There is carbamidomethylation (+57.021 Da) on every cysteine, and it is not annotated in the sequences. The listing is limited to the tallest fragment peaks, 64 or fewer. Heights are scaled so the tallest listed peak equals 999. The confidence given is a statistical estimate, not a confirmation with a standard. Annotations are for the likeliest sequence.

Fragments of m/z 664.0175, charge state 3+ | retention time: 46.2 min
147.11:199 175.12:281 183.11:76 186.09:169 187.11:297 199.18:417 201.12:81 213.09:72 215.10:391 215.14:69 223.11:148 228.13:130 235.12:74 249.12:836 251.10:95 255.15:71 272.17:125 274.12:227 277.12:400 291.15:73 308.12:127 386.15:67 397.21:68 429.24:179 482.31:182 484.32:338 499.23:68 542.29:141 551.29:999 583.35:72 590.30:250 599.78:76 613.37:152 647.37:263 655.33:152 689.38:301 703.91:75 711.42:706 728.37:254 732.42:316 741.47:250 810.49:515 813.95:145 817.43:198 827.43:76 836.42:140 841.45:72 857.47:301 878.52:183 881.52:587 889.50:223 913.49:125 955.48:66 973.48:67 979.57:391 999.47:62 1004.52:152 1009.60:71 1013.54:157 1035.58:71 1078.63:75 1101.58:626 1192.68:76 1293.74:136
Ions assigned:
175.12  y1 +R
484.32  y4 +PVI
613.37  y5 +E
741.47  y6 +K
878.52  y7 +H
979.57  y8 +T
1078.63  y9 +V
1192.68  y10 +N
1293.74  y11 +T
647.37  y11++
703.91  y12++ +L
732.42  y13++ +G
813.95  y14++ +Y
857.47  y15++ +S
277.12  b2 +FE
913.49  y16-NH3++
249.12  a2
308.12  SYG internal
Candidate: FESYGLTNVTHKEPVIR, probability 99%
Modifications: none
Elemental formula: C90H140N24O27
Precursor mass error: -0.7 ppm
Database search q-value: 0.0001
From protein: KY-like immunoglobulin-like domain-containing protein (DPMN_098175, A0A9D4LBM9)
Residues: 20-36
Residues the ladder does not order: F1-E2, P14-I16

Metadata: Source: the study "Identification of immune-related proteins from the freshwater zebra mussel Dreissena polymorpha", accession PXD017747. The biological material was derived from Dreissena polymorpha. The peptides result from digestion with trypsin. Mass spectrometer: Q Exactive HF.